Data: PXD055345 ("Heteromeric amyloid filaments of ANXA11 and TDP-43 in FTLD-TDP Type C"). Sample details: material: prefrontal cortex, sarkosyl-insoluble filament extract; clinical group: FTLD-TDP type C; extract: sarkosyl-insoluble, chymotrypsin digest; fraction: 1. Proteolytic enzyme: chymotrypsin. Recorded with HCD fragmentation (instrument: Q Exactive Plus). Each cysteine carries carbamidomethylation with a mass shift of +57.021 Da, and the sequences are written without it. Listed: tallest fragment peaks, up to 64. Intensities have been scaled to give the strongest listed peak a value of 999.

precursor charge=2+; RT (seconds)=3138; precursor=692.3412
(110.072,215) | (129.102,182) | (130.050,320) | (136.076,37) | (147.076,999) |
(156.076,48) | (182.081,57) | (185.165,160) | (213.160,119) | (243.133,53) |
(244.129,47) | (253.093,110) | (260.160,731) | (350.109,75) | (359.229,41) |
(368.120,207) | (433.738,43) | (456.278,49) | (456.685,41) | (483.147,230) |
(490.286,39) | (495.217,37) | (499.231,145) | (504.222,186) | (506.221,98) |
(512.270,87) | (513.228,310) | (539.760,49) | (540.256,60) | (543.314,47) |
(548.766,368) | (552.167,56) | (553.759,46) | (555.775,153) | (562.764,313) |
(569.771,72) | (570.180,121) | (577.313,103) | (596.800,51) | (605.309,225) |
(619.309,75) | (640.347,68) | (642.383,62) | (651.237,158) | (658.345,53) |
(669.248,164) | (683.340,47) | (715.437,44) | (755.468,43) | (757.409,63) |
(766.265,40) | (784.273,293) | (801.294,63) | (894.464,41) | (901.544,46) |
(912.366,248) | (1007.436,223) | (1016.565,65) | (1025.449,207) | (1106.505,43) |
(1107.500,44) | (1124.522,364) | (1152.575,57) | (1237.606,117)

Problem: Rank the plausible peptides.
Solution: DDHDSVDKIVIQ
Confidence: confident

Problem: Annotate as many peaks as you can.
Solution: {"y(1)": 147.076, "y(2)": 260.160, "b(10)": 1124.522, "y(1)-NH3": 130.050, "b(10)²⁺": 562.764, "b(9)²⁺": 513.228, "b(7)": 784.273, "b(8)": 912.366, "b(4)": 483.147, "b(9)-H2O": 1007.436, "immonium H": 110.072, "b(3)": 368.120, "b(9)": 1025.449, "b(9)-H2O²⁺": 504.222, "b(6)": 669.248, "int IV-CO": 185.165, "b(6)-H2O": 651.237, "b(5)": 570.180, "int IV": 213.160, "b(11)": 1237.606, "int DH": 253.093, "y(10)²⁺": 577.313, "b(3)-H2O": 350.109, "b(11)²⁺": 619.309, "y(9)": 1016.565, "b(5)-H2O": 552.167, "y(2)-NH3": 243.133, "int VDKI": 456.278, "precursor-H2O²⁺": 683.340, "int DK": 244.129, "b(10)-H2O²⁺": 553.759, "y(8)": 901.544, "y(6)": 715.437, "b(10)-NH3": 1107.500, "b(10)-H2O": 1106.505, "y(3)": 359.229, "b(8)²⁺": 456.685, "b(7)-H2O": 766.265}

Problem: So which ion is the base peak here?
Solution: That's y(1) at m/z 147.076, in other words the last residue (Q), charge 1+.

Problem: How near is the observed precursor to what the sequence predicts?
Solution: The calculated value is m/z 692.3412, and the resulting error is +0.1 ppm.

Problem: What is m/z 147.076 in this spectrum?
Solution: Ion: y(1). m/z: 147.076. Corresponds to the last residue (Q), charge 1+.